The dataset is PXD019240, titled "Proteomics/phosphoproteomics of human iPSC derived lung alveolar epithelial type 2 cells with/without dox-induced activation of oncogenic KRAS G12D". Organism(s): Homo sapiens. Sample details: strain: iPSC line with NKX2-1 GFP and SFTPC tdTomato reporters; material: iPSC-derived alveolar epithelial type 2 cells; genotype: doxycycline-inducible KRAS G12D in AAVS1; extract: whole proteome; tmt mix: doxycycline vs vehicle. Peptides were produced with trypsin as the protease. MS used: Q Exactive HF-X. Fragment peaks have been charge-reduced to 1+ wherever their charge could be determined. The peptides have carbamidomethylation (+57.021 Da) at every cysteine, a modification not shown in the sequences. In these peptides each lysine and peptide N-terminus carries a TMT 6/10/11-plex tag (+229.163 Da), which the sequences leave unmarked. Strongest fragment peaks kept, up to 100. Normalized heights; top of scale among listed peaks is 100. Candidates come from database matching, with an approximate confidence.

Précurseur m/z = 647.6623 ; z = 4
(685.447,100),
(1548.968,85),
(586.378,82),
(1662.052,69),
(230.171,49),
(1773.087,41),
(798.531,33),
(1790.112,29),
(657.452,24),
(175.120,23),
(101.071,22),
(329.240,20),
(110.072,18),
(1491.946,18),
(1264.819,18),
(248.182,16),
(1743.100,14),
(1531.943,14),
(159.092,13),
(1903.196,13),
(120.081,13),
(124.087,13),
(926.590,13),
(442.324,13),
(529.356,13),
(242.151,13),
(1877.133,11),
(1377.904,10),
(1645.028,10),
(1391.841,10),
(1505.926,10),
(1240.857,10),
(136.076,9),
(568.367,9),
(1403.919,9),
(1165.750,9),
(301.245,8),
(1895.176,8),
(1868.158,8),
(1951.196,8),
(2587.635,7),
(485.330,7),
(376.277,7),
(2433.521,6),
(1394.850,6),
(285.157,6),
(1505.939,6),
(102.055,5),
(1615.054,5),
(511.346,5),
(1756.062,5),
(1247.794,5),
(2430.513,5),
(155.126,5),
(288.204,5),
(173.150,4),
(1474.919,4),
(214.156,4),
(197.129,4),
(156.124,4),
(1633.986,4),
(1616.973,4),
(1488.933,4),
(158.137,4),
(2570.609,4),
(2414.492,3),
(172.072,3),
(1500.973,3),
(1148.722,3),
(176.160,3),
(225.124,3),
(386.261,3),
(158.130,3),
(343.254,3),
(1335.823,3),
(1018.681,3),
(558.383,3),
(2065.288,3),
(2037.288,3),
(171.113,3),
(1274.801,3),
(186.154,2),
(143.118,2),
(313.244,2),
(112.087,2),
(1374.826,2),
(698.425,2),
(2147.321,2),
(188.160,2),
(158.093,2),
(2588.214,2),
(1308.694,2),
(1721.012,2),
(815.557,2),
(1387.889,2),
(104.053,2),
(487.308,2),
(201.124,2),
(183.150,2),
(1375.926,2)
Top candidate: VISGVLQLGNIVFKKER, 99%
Elemental formula: C111[13C]12H210N27[15N]3O29
Calculated monoisotopic mass: 2586.6194 Da
Mass error: +0.3 ppm
Bond coverage: 14 of 16
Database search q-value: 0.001
Observed mass: 2586.620 Da
Residues whose order the peaks leave open: K14-E16
Interpreted peaks: 175.120: y1, 1018.681: y4, 1165.750: y5, 1264.819: y6, 1377.904: y7, 1491.946: y8, 1548.968: y9, 1662.052: y10, 1790.112: y11, 1903.196: y12, 329.240: b1, 442.324: b2, 529.356: b3, 586.378: b4, 685.447: b5, 798.531: b6, 926.590: b7, 158.093: y1-17, 1148.722: y5-17, 1247.794: y6-17, 1474.919: y8-17, 1531.943: y9-17, 1645.028: y10-17, 1773.087: y11-17, 511.346: b3-18, 568.367: b4-18, 301.245: a1, 558.383: a4, 657.452: a5, 2587.635: precursor, 143.118: int. LG-28, 171.113: int. LG, 172.072: int. GN, 201.124: int. IS, 214.156: int. LQ-28, 242.151: int. LQ, 285.157: int. LGN, 487.308: int. KE, 101.071: Imm-Q, 102.055: Imm-E, 112.087: Imm-R-17, 120.081: Imm-F, 230.171: tag ion